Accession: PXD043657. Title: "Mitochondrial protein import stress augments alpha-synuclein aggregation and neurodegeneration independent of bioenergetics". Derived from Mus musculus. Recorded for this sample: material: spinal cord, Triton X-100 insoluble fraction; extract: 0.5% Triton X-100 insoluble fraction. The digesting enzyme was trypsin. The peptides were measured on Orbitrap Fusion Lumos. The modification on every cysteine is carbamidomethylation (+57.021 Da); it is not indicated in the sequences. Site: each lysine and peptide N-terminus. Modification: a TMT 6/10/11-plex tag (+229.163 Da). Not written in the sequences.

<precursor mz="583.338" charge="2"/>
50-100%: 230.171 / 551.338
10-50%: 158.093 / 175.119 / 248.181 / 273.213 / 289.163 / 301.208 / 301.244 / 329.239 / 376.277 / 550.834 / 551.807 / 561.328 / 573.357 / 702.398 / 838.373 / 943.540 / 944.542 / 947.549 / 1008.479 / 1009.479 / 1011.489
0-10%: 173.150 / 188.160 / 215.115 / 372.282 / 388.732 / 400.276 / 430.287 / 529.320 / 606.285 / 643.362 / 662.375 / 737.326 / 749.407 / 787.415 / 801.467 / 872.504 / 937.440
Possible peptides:
- AVEGGM[+15.9949]K - very likely
Chemical formula: C44[13C]8H90N10[15N]2O15S; Monoisotopic mass: 1164.6578 Da; Explained intensity: 47%; Backbone bonds with an ion: 5 of 6; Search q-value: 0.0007; Species: Mus musculus; Measured neutral mass: 1164.661 Da; Residues whose order the peaks leave open: none
Labelled peaks:
230.171 → cleaved tag
273.213 → a(1)
301.208 → b(1)
372.282 → a(2)
376.277 → y(1)
400.276 → b(2)
529.320 → b(3)
551.338 → precursor-CH4SO 2+
573.357 → y(4)-CH4SO
643.362 → b(5)
702.398 → y(5)-CH4SO
801.467 → y(6)-CH4SO
Probable co-eluting peptide: VTMTSEGGR, 2+, precursor 583.81. Ions: y(1) 175.119, y(3) 289.163, b(2) 430.287, b(3) 561.328, y(6) 606.285, b(4) 662.375, y(7) 737.326, b(5) 749.407, y(8) 838.373